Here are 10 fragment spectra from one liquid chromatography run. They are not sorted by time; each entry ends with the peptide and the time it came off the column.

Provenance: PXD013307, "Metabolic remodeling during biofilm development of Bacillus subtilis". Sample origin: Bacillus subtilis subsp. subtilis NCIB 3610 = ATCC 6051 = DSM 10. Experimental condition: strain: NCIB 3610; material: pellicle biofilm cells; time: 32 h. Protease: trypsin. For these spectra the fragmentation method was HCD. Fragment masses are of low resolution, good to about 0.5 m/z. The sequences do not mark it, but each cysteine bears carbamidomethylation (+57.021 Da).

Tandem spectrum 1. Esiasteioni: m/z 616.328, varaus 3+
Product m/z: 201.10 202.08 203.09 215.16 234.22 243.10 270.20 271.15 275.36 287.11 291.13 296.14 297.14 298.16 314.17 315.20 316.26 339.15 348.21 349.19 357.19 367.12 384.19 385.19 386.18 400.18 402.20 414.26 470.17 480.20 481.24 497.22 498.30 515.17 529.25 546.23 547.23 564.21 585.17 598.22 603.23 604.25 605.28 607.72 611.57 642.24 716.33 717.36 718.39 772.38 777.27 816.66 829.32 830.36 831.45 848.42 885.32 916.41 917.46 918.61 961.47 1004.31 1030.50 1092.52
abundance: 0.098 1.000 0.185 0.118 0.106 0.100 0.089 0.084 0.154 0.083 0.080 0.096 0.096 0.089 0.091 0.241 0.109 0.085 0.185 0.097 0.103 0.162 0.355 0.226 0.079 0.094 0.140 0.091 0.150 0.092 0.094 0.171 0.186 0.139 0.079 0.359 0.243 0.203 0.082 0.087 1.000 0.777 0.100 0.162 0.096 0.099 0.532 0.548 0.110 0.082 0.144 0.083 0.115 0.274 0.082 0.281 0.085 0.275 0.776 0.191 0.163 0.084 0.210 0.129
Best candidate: LTANQNLMIANVSSDKK
Estimated confidence: near certain, 98%
Marked peaks:
m/z 215.16: b2
m/z 275.36: y2
m/z 400.18: b4
m/z 481.24: y9++
m/z 564.21: y5
m/z 603.23: y11++
m/z 642.24: b6
m/z 777.27: y7
m/z 848.42: y8
m/z 961.47: y9
m/z 1092.52: y10
Retention time: 33.4 min

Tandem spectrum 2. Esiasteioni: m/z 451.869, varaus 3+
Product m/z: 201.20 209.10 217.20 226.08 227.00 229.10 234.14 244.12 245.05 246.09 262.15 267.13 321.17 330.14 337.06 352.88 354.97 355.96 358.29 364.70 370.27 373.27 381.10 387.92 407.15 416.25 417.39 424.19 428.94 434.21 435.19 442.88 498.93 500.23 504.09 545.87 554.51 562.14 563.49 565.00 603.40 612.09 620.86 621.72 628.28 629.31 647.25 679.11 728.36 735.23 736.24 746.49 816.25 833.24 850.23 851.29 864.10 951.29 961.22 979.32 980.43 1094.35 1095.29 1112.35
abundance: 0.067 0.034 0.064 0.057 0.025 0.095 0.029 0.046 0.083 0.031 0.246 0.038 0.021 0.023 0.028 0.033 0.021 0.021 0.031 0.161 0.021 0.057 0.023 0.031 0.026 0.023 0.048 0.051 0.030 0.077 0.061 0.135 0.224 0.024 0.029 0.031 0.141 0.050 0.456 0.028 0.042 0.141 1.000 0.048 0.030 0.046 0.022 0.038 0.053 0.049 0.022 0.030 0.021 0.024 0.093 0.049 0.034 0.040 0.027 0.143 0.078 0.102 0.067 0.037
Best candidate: LDEYRDGNEDK
Estimated confidence: near certain, 99%
Marked peaks:
m/z 201.20: a2
m/z 229.10: b2
m/z 245.05: y2-NH3
m/z 262.15: y2
m/z 358.29: b3
m/z 498.93: y8++
m/z 554.51: y9-H2O++
m/z 562.14: y5
m/z 563.49: y9++
m/z 612.09: y10-H2O++ or y10-NH3++
m/z 620.86: y10++
m/z 833.24: y7
m/z 979.32: y8-NH3
m/z 980.43: y8-NH3 M+1
Retention time: 15.9 min

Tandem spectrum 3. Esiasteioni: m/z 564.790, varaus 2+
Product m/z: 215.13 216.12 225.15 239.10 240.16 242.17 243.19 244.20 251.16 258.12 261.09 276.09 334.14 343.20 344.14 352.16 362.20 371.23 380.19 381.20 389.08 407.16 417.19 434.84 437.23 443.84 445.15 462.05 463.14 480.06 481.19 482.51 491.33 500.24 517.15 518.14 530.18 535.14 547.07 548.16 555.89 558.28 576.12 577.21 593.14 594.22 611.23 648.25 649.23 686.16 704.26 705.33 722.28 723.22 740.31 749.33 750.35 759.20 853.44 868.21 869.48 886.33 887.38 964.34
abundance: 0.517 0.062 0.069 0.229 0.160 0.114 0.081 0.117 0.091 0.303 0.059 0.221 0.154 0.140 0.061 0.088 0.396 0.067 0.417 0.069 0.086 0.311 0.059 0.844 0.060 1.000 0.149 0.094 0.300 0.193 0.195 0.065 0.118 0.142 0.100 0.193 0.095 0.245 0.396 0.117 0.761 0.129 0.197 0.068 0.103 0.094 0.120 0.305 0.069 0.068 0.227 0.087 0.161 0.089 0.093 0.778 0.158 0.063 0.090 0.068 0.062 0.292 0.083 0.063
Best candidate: ELHTIQMEK
Estimated confidence: near certain, 99%
Marked peaks:
m/z 215.13: a2
m/z 225.15: b2-H2O
m/z 258.12: y2-H2O
m/z 276.09: y2
m/z 352.16: a3
m/z 380.19: b3
m/z 381.20: b3 M+1
m/z 389.08: y3-H2O
m/z 407.16: y3
m/z 443.84: y7++
m/z 463.14: b4-H2O
m/z 481.19: b4
m/z 500.24: y8++
m/z 517.15: y4-H2O
m/z 518.14: y4-NH3
m/z 535.14: y4
m/z 555.89: p-H2O++
m/z 648.25: y5
m/z 649.23: y5 M+1
m/z 704.26: b6-H2O
m/z 722.28: b6
m/z 723.22: b6 M+1
m/z 749.33: y6
m/z 750.35: y6 M+1
m/z 853.44: b7
m/z 869.48: y7-NH3
m/z 886.33: y7
m/z 887.38: y7 M+1
m/z 964.34: b8-H2O
Retention time: 23.7 min

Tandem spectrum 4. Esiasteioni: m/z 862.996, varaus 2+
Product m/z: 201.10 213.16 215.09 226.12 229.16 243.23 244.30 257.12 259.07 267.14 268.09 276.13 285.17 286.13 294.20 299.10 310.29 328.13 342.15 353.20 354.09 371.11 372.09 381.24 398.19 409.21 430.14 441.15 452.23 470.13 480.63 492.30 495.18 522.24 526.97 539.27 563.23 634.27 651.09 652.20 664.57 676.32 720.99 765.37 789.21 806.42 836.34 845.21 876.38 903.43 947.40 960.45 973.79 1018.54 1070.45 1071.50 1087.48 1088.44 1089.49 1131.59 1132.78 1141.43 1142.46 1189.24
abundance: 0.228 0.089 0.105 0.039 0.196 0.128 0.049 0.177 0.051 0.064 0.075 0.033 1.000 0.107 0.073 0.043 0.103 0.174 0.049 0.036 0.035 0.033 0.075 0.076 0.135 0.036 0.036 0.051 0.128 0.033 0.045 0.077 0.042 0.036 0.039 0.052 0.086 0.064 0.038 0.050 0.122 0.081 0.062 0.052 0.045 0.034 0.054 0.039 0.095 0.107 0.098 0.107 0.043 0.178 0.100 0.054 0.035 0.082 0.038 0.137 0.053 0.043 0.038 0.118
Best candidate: NAVLPVIAASLLASEEK
Estimated confidence: near certain, 99%
Marked peaks:
m/z 257.12: a3
m/z 259.07: y2-NH3
m/z 267.14: b3-H2O
m/z 268.09: b3-NH3
m/z 276.13: y2
m/z 285.17: b3
m/z 381.24: b4-NH3
m/z 398.19: b4
m/z 492.30: y4
m/z 495.18: b5
m/z 563.23: y5
m/z 664.57: y13++
m/z 676.32: y6
m/z 720.99: y14++
m/z 876.38: y8
m/z 947.40: y9
m/z 1018.54: y10
m/z 1131.59: y11
m/z 1132.78: y11 M+1
Retention time: 61.8 min

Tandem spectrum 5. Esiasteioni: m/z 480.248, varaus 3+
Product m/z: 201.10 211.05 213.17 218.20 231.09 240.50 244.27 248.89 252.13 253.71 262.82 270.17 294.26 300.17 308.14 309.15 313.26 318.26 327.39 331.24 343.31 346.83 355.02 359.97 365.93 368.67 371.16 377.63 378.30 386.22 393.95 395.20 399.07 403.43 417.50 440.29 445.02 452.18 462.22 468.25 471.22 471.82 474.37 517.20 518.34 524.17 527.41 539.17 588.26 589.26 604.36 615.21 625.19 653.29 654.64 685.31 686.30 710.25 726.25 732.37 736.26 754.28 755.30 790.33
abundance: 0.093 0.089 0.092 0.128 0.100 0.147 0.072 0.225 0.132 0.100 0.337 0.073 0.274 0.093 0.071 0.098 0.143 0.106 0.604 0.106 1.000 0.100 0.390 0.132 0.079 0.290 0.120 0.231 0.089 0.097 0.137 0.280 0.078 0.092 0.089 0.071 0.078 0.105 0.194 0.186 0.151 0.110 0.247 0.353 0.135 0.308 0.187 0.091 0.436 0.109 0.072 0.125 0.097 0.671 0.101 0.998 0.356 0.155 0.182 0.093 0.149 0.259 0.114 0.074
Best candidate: RHTEETPAGELAK
Estimated confidence: near certain, 99%
Marked peaks:
m/z 201.10: y2-NH3
m/z 218.20: y2
m/z 262.82: b4++
m/z 308.14: b8+++
m/z 327.39: b5++ or b9+++
m/z 331.24: y3
m/z 343.31: y7++
m/z 377.63: b6++
m/z 393.95: y8++
m/z 395.20: b3
m/z 474.37: p-H2O+++
m/z 517.20: y5
m/z 518.34: y5 M+1
m/z 524.17: b4
m/z 588.26: y6
m/z 589.26: y6 M+1
m/z 625.19: a5
m/z 653.29: b5
m/z 685.31: y7
m/z 686.30: y7 M+1
m/z 736.26: b6-H2O
m/z 754.28: b6
m/z 755.30: b6 M+1
Retention time: 18.6 min

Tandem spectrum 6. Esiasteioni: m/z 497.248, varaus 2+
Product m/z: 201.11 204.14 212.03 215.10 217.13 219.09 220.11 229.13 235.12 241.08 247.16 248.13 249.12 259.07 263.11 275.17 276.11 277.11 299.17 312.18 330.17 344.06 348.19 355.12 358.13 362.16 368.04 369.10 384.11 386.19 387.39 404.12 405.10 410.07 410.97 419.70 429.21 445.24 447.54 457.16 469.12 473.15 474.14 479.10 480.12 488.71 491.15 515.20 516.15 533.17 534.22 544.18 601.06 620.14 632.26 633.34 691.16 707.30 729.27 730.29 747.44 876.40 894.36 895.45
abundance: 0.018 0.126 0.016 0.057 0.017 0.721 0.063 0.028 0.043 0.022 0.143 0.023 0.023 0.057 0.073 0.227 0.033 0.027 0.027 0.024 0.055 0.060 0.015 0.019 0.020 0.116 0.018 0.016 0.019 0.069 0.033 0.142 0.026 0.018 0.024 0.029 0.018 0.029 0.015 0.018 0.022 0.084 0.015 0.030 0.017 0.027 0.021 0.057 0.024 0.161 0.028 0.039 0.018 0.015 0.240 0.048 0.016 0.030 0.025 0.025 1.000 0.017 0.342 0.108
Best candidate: VFDVEEAGK
Estimated confidence: near certain, 99%
Marked peaks:
m/z 204.14: y2
m/z 219.09: a2
m/z 229.13: b2-H2O
m/z 247.16: b2
m/z 275.17: y3
m/z 344.06: b3-H2O
m/z 362.16: b3
m/z 386.19: y4-H2O
m/z 404.12: y4
m/z 405.10: y4 M+1
m/z 515.20: y5-H2O
m/z 533.17: y5
m/z 534.22: y5 M+1
m/z 632.26: y6
m/z 633.34: y6 M+1
m/z 729.27: y7-H2O
m/z 730.29: y7-NH3
m/z 747.44: y7
m/z 894.36: y8
m/z 895.45: y8 M+1
Retention time: 27.9 min

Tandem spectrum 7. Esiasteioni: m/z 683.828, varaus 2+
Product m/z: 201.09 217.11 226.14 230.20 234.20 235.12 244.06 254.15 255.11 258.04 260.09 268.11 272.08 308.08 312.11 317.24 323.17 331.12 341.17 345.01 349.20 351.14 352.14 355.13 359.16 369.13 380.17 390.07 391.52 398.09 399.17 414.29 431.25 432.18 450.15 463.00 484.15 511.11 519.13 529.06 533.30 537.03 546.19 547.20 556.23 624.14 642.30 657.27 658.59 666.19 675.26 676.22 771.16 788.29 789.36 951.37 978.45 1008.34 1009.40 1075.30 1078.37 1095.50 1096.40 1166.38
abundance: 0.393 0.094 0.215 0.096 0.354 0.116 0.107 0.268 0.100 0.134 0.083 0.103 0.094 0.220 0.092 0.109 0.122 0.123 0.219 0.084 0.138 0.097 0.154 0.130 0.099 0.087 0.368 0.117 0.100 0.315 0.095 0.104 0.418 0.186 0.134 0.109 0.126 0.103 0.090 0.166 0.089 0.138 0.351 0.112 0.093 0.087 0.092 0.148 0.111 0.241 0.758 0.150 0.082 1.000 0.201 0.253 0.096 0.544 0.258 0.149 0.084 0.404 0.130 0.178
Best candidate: EAASGYLEDNGLK
Estimated confidence: near certain, 99%
Marked peaks:
m/z 201.09: b2
m/z 244.06: a3
m/z 254.15: b3-H2O
m/z 260.09: y2
m/z 272.08: b3
m/z 317.24: y3
m/z 331.12: a4
m/z 341.17: b4-H2O
m/z 359.16: b4
m/z 398.09: b5-H2O
m/z 399.17: b5-H2O M+1
m/z 431.25: y4
m/z 546.19: y5
m/z 547.20: y5 M+1
m/z 657.27: y6-H2O
m/z 675.26: y6
m/z 676.22: y6 M+1
m/z 788.29: y7
m/z 789.36: y7 M+1
m/z 951.37: y8
m/z 1008.34: y9
m/z 1009.40: y9 M+1
m/z 1078.37: y10-NH3
m/z 1095.50: y10
m/z 1096.40: y10 M+1
m/z 1166.38: y11
Retention time: 31.0 min

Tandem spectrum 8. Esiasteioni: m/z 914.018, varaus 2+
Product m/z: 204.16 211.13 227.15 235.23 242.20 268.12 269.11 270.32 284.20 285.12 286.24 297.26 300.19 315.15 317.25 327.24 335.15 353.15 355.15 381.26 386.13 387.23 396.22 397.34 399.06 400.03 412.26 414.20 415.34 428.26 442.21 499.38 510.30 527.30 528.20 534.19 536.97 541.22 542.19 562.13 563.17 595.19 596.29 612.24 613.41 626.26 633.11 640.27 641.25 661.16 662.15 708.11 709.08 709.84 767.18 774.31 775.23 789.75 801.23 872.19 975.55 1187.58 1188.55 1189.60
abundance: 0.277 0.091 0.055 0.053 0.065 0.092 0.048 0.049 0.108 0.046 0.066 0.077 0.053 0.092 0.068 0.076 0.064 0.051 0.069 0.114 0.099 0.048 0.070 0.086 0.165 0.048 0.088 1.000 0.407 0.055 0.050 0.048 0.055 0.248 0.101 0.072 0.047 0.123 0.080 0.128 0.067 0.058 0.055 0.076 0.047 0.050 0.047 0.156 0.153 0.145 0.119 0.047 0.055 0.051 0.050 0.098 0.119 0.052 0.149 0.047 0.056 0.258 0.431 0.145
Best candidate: LIKGEVPADDYVLPIGK
Estimated confidence: near certain, 99%
Marked peaks:
m/z 204.16: y2
m/z 227.15: b2
m/z 300.19: y3-NH3
m/z 317.25: y3
m/z 327.24: a3
m/z 355.15: b3
m/z 396.22: y4-H2O
m/z 412.26: b4
m/z 414.20: y4
m/z 527.30: y5
m/z 528.20: y5 M+1
m/z 541.22: b5
m/z 626.26: y6
m/z 640.27: b6
m/z 1187.58: y11
Retention time: 43.3 min

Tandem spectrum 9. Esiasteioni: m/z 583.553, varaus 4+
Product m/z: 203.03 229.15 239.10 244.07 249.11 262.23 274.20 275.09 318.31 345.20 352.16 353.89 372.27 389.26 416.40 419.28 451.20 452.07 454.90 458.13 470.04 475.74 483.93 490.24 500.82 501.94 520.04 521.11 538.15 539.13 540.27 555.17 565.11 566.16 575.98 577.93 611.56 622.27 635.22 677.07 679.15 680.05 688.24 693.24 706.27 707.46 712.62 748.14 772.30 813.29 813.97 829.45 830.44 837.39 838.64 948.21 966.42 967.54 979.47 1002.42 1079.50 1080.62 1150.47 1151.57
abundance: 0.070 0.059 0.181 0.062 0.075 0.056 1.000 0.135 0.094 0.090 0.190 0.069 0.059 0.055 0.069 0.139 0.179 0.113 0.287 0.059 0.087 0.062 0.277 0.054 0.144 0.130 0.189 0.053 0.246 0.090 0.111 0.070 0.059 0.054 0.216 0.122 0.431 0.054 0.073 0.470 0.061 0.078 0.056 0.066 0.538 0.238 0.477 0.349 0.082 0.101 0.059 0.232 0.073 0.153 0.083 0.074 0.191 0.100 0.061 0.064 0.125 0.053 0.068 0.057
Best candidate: THLVSPAMAAMAAIHGHFVDVR
Estimated confidence: near certain, 99%
Marked peaks:
m/z 239.10: b2
m/z 274.20: y2
m/z 318.31: b6++ or y5++
m/z 352.16: b3
m/z 353.89: b7++
m/z 389.26: y3
m/z 419.28: b8++
m/z 451.20: b4
m/z 454.90: b9++
m/z 483.93: y8++
m/z 490.24: b10++
m/z 538.15: b5
m/z 539.13: b5 M+1
m/z 540.27: y9++
m/z 575.98: y10++
m/z 611.56: y11++
m/z 677.07: y12++
m/z 688.24: b7-H2O
m/z 706.27: b7
m/z 707.46: b7 M+1
m/z 712.62: y13++
m/z 748.14: y14++
m/z 772.30: y6
m/z 813.29: y15++
m/z 829.45: y7
m/z 830.44: y7 M+1
m/z 837.39: b8
m/z 966.42: y8
m/z 967.54: y8 M+1
m/z 979.47: b10
m/z 1079.50: y9
m/z 1080.62: y9 M+1
m/z 1150.47: y10
m/z 1151.57: y10 M+1
Retention time: 49.2 min

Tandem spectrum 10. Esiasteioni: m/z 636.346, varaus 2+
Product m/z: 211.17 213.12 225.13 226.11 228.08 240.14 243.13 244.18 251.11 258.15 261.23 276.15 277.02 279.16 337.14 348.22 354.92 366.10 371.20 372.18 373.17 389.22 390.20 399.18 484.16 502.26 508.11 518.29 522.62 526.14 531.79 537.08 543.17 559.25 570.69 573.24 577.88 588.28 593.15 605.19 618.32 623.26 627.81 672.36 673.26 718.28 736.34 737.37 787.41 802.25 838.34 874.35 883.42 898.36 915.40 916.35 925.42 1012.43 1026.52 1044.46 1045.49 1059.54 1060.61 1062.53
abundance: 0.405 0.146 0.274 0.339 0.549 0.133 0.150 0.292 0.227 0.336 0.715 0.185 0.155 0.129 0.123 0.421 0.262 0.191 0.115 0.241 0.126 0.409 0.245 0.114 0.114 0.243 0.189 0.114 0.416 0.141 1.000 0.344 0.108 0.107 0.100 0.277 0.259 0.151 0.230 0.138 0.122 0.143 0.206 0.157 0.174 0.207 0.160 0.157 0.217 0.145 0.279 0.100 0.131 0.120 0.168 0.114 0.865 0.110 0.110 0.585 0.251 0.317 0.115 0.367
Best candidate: VQEQDVAILEK
Estimated confidence: near certain, 99%
Marked peaks:
m/z 228.08: b2
m/z 276.15: y2
m/z 371.20: y3-H2O
m/z 372.18: y3-NH3
m/z 389.22: y3
m/z 502.26: y4
m/z 522.62: y9++
m/z 573.24: y5
m/z 672.36: y6
m/z 787.41: y7
m/z 883.42: b8
m/z 915.40: y8
m/z 916.35: y8 M+1
m/z 1026.52: y9-H2O
m/z 1044.46: y9
m/z 1045.49: y9 M+1
Retention time: 32.6 min